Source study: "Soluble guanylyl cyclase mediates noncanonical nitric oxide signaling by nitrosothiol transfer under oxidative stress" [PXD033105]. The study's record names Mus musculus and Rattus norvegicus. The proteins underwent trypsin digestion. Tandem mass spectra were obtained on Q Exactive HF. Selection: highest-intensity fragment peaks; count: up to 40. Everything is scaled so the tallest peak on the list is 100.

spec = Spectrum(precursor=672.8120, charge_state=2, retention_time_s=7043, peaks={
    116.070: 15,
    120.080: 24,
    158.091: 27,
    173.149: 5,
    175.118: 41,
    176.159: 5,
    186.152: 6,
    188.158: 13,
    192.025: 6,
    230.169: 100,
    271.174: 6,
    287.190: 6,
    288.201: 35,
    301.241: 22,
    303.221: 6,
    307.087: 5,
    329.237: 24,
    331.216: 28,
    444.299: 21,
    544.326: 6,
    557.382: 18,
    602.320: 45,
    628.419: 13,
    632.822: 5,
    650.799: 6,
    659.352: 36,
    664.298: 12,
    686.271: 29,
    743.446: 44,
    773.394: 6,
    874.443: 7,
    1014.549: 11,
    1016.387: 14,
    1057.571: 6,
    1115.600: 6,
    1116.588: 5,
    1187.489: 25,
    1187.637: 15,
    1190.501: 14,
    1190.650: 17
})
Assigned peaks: [(175.118, "y1"), (686.271, "y5"), (1016.387, "y8"), (329.237, "b1"), (544.326, "b3"), (659.352, "b4"), (773.394, "b5"), (874.443, "b6"), (158.091, "y1-NH3"), (307.087, "y2-NH3"), (301.241, "a1"), (664.298, "parent-NH3 2+"), (120.080, "immonium F"), (230.169, "cleaved tag")]
Potential peptides: {"[TMT6plex]-VTNDNTFC[Methylthio]R": "99%"}
PTMs: a TMT 6/10/11-plex tag on the N-terminus and methylthio (MMTS) blocking on C8 | Elemental formula: C52[13C]4H90N15[15N]O18S2 | Mass error: -5.2 ppm | Neutral mass: 1343.609 Da | Order taken from the database: T2-N3, F7-C8
Apparently also in the isolation window: [TMT6plex]-TLLADQGEIR, 2+, precursor 672.88. Ions: y2 288.201, b2 444.299, b3 557.382, y5 602.320, b4 628.419, b5 743.446, y9 1014.549, b8 1057.571